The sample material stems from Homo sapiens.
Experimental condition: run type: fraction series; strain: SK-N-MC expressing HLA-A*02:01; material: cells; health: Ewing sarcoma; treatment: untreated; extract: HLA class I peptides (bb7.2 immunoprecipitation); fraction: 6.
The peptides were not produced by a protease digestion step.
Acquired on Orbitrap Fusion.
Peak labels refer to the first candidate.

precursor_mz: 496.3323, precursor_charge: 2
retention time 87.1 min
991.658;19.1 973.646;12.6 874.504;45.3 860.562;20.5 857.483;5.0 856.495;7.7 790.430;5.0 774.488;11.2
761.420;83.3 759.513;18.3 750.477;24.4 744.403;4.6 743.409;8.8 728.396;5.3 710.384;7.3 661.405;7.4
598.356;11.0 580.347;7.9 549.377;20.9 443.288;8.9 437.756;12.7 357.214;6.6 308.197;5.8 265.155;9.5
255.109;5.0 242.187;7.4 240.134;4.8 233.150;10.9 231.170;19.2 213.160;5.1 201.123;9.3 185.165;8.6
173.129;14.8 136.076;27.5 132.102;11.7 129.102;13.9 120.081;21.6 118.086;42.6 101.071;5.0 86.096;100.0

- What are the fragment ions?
  132.102 → y1
233.150 → y2
443.288 → y4
750.477 → y7
242.187 → b2
549.377 → b5
759.513 → b7
860.562 → b8
991.658 → precursor
308.197 → internal LPP
86.096 → immonium L/I

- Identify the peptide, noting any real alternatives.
  KLPPLPLTL [99%]

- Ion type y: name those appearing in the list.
  y1, y2, y4 and y7.